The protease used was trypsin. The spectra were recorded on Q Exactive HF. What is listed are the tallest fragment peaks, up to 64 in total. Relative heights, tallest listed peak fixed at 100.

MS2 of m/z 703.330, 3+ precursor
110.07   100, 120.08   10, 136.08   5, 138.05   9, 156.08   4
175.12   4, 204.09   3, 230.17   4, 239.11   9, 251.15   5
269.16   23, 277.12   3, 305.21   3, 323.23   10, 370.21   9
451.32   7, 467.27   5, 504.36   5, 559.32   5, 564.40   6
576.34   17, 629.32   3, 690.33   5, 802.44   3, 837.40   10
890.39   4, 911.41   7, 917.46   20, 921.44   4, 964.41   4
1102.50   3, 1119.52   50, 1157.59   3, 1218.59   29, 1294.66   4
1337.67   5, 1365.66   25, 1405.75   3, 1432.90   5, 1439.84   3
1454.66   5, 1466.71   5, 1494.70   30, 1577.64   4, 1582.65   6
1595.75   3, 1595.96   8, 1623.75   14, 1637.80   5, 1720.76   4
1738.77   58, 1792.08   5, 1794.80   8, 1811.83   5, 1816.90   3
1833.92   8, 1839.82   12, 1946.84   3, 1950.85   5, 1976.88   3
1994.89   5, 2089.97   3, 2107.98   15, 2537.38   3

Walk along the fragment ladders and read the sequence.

The precursor m/z of 703.330 at charge 3+ translates to a neutral mass of 2106.968 Da.

y series, read from the C-terminus, starting from water plus a proton (19.018):
y2 269.16: +250.14 = a gap consistent with H + L/I
y3 370.21: +101.05 = T
y? 890.39: +520.18 = residues left unassigned
Delta mass, final y ion to intact peptide (MH+): 1217.59 = residues left unassigned

b ions read from the N-terminal end; the starting point is a proton (1.007):
b2 576.34: +575.33 = a gap consistent with D + R, after taking off the terminal +304.21
b4 802.44: +226.10 = a gap consistent with E + P
b5 917.46: +115.02 = D
b7 1119.52: +202.06 = a gap consistent with A + M, or D + S
b8 1218.59: +99.07 = V
b9 1365.66: +147.07 = F
b10 1494.70: +129.04 = E
b11 1623.75: +129.05 = E
b12 1738.77: +115.02 = D
b13 1839.82: +101.05 = T
b14 1976.88: +137.06 = H
From the final b ion to the whole peptide (MH+ minus water): 113.08 = L/I

Putting the steps together: [575.33 Da][226.10 Da]D[202.06 Da]VFEEDTHL. This is not a full sequence. L stands for leucine or isoleucine, which have the same mass.

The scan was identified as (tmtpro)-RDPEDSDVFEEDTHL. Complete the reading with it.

The gap of 575.33 is (tmtpro)-RD, calculated 575.335.
The gap of 226.10 is PE, calculated 226.095.
The gap of 202.06 is SD, calculated 202.059.
The peptide's calculated mass is 2106.967 Da.

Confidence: 0.99
Explained peaks: 269.16 -> y2; 370.21 -> y3; 890.39 -> y7; 576.34 -> b2; 802.44 -> b4; 917.46 -> b5; 1119.52 -> b7; 1218.59 -> b8; 1365.66 -> b9; 1494.70 -> b10; 1623.75 -> b11; 1738.77 -> b12; 1839.82 -> b13; 1976.88 -> b14; 251.15 -> y2-H2O; 559.32 -> b2-NH3; 1102.50 -> b7-NH3; 1720.76 -> b12-H2O; 911.41 -> b13-H2O 2+; 1337.67 -> a9; 1466.71 -> a10; 1595.75 -> a11; 1811.83 -> a13; 2107.98 -> prec; 239.11 -> int. TH; 277.12 -> int. FE; 110.07 -> imm H; 120.08 -> imm F; 305.21 -> intact tag